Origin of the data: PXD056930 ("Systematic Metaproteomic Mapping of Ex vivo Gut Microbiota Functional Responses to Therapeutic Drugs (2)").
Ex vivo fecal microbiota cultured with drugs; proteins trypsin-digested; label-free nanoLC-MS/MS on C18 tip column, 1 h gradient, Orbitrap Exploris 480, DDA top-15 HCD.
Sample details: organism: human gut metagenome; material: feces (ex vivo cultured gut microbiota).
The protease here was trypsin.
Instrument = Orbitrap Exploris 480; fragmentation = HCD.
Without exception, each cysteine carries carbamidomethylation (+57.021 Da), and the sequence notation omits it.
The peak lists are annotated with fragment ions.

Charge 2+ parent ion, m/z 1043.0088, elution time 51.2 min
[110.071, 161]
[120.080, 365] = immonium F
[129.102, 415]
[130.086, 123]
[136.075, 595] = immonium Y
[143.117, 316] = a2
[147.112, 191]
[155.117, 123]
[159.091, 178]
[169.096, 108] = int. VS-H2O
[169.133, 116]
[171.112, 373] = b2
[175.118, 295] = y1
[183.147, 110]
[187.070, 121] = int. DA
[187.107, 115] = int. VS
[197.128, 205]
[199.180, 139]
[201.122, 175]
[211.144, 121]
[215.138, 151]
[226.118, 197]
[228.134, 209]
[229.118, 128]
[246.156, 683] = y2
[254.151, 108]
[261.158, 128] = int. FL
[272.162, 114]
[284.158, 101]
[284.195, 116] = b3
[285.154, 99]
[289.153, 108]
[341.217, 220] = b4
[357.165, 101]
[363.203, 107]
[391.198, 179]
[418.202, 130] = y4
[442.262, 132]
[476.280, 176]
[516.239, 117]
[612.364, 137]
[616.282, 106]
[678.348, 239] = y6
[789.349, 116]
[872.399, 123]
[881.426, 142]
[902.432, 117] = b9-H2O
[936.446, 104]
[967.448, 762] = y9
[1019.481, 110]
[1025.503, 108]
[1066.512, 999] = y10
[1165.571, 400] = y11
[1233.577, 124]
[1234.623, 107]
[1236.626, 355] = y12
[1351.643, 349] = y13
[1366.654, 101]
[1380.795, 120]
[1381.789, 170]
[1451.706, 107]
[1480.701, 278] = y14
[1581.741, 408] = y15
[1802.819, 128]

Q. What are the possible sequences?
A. GILGYTEDAVVSSDFLGDAR
Assignment confidence: confident, 99%

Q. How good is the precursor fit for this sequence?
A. Computed m/z 1043.0104, giving -1.5 ppm error.

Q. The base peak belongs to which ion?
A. The m/z 1066.512 peak is y10, meaning the last 10 residues (VSSDFLGDAR), charge 1+.

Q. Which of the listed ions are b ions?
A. b2, b3 and b4.